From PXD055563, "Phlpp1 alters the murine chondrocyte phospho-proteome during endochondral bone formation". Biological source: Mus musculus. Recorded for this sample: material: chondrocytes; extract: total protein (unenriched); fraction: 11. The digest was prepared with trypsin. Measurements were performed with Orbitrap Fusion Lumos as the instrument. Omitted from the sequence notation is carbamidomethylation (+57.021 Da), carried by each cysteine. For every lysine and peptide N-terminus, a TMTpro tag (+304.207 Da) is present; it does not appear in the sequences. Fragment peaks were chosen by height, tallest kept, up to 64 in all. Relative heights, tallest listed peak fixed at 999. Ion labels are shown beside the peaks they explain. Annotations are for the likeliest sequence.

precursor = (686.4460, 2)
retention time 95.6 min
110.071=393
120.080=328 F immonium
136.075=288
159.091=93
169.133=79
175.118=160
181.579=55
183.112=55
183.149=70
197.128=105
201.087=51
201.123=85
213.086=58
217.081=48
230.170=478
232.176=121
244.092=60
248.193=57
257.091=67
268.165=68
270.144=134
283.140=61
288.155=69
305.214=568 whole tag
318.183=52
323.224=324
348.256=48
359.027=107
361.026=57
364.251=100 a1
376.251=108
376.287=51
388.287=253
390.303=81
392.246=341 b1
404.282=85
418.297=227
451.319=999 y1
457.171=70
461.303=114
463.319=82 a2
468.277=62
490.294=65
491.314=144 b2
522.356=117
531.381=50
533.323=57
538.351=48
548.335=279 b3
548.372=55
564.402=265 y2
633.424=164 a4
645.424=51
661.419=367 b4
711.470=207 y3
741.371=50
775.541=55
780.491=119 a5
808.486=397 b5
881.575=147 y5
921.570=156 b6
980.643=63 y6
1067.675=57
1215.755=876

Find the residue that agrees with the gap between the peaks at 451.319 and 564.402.
A residue mass of 113.084, that of leucine or isoleucine (L/I), matches the observed gap of 113.083.

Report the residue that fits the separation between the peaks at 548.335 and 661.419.
Gap of 113.084 observed, consistent with residue mass 113.084 for leucine or isoleucine (L/I).

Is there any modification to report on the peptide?
Nope.

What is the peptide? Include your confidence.
SVGLFIK
Probability: 99%
Alternative assignments: none